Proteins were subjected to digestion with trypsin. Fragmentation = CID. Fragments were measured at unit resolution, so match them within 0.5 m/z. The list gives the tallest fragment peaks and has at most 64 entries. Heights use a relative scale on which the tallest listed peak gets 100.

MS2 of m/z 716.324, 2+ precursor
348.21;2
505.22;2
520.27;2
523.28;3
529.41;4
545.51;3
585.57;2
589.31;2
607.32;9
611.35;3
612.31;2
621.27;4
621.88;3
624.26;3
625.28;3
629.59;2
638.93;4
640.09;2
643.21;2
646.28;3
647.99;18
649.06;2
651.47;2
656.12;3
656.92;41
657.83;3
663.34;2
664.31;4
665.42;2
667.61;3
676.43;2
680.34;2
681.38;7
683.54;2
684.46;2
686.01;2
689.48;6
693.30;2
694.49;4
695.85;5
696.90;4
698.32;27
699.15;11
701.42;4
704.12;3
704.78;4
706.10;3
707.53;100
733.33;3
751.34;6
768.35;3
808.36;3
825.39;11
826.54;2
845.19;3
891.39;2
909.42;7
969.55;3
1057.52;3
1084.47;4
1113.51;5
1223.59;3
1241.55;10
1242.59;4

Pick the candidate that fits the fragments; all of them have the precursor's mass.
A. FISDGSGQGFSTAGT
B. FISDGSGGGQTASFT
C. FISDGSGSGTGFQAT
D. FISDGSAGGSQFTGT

Candidate C: FISDGSGSGTGFQAT. How many b and y ions does each candidate match? 9 for A, 8 for B, 16 for C and 8 for D.

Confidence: 99%
Peak annotations:
| m/z | ion |
|---|---|
| 348.21 | b3+ |
| 505.22 | y5-H2O+ |
| 520.27 | b5+ |
| 523.28 | y5+ |
| 589.31 | b6-H2O+ |
| 607.32 | b6+ |
| 624.26 | y6+ |
| 646.28 | b7-H2O+ |
| 663.34 | y7-H2O+ |
| 681.38 | y7+ |
| 707.53 | precursor-H2O++ |
| 733.33 | b8-H2O+ |
| 768.35 | y8+ |
| 825.39 | y9+ |
| 826.54 | y9+ 13C |
| 891.39 | b10-H2O+ |
| 909.42 | b10+ |
| 1084.47 | y12+ |
| 1113.51 | b12+ |
| 1223.59 | b13-H2O+ |
| 1241.55 | b13+ |
| 1242.59 | b13+ 13C |